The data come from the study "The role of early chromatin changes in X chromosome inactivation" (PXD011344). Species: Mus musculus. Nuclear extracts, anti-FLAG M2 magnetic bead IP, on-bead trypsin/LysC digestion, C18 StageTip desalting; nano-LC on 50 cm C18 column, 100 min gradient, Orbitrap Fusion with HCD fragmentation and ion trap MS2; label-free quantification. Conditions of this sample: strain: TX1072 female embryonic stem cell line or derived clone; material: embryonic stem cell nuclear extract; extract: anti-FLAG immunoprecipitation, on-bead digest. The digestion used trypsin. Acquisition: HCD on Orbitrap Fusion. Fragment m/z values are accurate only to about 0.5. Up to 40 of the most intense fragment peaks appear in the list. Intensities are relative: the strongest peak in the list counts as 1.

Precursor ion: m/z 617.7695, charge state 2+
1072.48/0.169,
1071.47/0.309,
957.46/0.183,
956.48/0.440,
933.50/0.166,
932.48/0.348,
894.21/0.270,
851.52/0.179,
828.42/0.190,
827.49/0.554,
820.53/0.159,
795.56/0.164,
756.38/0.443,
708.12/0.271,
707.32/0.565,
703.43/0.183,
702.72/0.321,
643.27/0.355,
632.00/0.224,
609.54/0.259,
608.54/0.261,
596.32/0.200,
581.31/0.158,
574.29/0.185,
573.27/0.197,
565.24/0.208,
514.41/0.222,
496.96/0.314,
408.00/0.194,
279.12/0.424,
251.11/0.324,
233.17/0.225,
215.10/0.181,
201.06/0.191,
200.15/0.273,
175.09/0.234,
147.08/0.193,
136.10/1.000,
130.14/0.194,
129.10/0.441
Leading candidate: YDEAIECYTK [0.99]
Mods: none | Calculated mass: 1233.5224 Da | Error: +1.7 ppm | Explained intensity: 37% | Bond coverage: 7 of 9 | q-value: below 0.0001 | Species: Mus musculus | Observed mass: 1233.524 Da
Peak annotations: 129.10 [y1-H2O] | 147.08 [y1] | 251.11 [a2] | 279.12 [b2] | 514.41 [y4] | 643.27 [y5] | 756.38 [y6] | 827.49 [y7] | 828.42 [y7 iso1] | 956.48 [y8] | 957.46 [y8 iso1] | 1071.47 [y9] | 1072.48 [y9 iso1]